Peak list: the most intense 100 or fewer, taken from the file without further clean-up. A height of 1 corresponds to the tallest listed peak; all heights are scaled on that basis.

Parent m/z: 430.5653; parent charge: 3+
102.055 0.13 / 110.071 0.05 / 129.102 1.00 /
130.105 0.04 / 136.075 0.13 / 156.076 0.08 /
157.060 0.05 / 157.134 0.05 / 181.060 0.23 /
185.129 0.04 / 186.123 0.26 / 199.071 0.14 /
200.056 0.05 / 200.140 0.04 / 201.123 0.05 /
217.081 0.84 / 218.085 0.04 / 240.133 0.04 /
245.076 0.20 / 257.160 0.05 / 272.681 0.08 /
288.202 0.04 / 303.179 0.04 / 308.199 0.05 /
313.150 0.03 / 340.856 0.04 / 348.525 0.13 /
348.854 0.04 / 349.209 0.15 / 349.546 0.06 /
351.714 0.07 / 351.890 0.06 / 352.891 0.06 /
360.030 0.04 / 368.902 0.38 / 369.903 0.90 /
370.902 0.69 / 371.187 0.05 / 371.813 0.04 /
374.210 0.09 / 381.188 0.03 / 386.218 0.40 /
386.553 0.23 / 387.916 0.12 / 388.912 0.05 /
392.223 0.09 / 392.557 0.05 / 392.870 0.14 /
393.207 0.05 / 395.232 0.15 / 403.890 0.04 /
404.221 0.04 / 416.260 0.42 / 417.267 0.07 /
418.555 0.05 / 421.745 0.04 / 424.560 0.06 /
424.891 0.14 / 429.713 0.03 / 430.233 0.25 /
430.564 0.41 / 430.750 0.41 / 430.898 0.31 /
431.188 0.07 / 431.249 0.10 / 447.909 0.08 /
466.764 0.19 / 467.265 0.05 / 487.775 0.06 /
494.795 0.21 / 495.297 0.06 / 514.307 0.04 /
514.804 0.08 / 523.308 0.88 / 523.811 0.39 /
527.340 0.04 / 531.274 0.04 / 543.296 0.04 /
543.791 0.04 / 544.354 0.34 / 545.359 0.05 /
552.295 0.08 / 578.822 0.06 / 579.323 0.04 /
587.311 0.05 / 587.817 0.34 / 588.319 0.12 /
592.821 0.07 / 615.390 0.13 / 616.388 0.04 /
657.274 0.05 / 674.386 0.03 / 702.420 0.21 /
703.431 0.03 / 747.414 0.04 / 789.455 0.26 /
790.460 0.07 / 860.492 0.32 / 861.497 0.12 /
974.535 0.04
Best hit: DEGKASSAKQRL, probability 99%
PTMs: none
Chemical formula: C52H92N18O20
Monoisotopic mass: 1288.6735 Da
Precursor error: +0.4 ppm
Matched intensity: 44%
Bonds covered: 10 of 11
Source protein: Albumin (ALB, P02768)
Residues: 211-222
Order taken from the database: R11-L12
Explained peaks:
* 102.055 = E immonium
* 217.081 = a2
* 218.085 = a2 isotope
* 245.076 = b2
* 257.160 = int. GKA
* 272.681 = y4 2+
* 288.202 = y2
* 308.199 = y5 2+
* 349.209 = y10 3+
* 349.546 = y10 3+ isotope
* 351.714 = y6 2+
* 392.223 = y11 3+
* 392.557 = y11 3+ isotope
* 395.232 = y7 2+
* 416.260 = y3
* 417.267 = y3 isotope
* 421.745 = y8-H2O 2+
* 424.560 = p-H2O 3+
* 424.891 = p-NH3 3+
* 430.564 = p 3+
* 430.898 = p 3+ isotope
* 494.795 = y9 2+
* 495.297 = y9 2+ isotope
* 514.307 = y10-H2O 2+
* 523.308 = y10 2+
* 523.811 = y10 2+ isotope
* 544.354 = y4
* 545.359 = y4 isotope
* 578.822 = y11-H2O 2+
* 579.323 = y11-H2O 2+ isotope
* 615.390 = y5
* 616.388 = y5 isotope
* 702.420 = y6
* 789.455 = y7
* 790.460 = y7 isotope
* 860.492 = y8
* 861.497 = y8 isotope

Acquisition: Source organism: Homo sapiens. Fragmentation type: HCD.